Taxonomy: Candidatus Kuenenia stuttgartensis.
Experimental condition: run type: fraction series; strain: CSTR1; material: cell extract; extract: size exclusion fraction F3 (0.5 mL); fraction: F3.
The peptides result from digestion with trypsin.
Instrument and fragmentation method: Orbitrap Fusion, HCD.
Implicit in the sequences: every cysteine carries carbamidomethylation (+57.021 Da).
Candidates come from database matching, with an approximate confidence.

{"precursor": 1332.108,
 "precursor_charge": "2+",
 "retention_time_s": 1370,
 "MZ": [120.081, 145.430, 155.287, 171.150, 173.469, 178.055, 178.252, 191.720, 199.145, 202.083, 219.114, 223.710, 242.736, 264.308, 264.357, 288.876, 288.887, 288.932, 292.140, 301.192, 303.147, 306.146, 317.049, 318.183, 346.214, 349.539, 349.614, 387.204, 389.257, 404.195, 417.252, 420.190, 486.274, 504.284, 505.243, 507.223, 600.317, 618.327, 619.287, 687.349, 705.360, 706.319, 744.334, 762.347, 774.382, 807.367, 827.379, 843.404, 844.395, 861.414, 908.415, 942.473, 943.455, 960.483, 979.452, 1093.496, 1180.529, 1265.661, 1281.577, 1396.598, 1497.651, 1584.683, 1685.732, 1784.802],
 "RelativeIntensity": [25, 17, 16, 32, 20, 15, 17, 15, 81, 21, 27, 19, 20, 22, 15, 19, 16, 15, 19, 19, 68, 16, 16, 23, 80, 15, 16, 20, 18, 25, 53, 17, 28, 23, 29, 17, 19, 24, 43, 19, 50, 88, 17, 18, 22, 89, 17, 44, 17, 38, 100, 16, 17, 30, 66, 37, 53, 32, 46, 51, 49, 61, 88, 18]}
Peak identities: 303.147: y2 +HF, 404.195: y3 +T, 505.243: y4 +T, 619.287: y5 +N, 706.319: y6 +S, 807.367: y7 +T, 908.415: y8 +T, 979.452: y9 +A, 1093.496: y10 +N, 1180.529: y11 +S, 1281.577: y12 +T, 1396.598: y13 +D, 1497.651: y14 +T, 1584.683: y15 +S, 1685.732: y16 +T, 1784.802: y17 +V, 199.145: b2 +VV, 346.214: b3 +F, 417.252: b4 +A, 504.284: b5 +S, 618.327: b6 +N, 705.360: b7 +S, 486.274: b5-H2O, 600.317: b6-H2O, 687.349: b7-H2O, 774.382: b8-H2O, 861.414: b9-H2O, 960.483: b10-H2O, 171.150: a2, 389.257: a4, 202.083: int SN, 219.114: int FA, 306.146: int FAS, 318.183: int VFA, 420.190: int FASN, 120.081: F immonium
ID: VVFASNSSSVTSTDTSNATTSNTTHF (99%)
PTMs: none | Chemical formula: C110H171N31O46 | Explained intensity: 75% | Bonds covered: 22 of 25 | Protein match: S-layer protein (KsCSTR_09970, A0A6G7GLF5) | Protein positions: 932-957 | Species: Kuenenia stuttgartiensis | Measured neutral mass: 2662.201 Da